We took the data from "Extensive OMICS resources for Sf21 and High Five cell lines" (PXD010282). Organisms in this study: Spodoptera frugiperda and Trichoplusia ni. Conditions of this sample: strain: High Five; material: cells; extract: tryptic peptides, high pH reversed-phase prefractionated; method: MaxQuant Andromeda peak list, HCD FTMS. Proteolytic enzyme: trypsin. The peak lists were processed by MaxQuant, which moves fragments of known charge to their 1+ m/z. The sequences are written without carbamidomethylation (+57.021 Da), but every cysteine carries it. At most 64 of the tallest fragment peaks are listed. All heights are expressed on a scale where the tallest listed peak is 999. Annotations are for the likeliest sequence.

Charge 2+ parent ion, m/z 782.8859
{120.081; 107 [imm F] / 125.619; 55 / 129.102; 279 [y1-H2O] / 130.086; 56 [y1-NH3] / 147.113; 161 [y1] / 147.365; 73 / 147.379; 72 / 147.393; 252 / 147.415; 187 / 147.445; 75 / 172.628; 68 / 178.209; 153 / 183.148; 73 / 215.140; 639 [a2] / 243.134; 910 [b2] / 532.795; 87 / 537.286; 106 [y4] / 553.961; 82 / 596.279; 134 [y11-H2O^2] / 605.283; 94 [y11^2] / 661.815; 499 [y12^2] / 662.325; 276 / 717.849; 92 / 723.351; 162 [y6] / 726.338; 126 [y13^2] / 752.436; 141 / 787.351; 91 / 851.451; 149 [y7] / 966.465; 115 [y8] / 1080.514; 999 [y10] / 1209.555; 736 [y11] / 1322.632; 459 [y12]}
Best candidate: LELEGGDKGEWGFK - 0.99
Elemental formula: C71H105N17O23
Monoisotopic mass: 1563.7569 Da
Precursor error: +0.2 ppm
Share of listed intensity explained: 76%
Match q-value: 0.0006
Termini: one end was not made by the enzyme
Order not fixed by the main ion series: G9-E10, W11-F13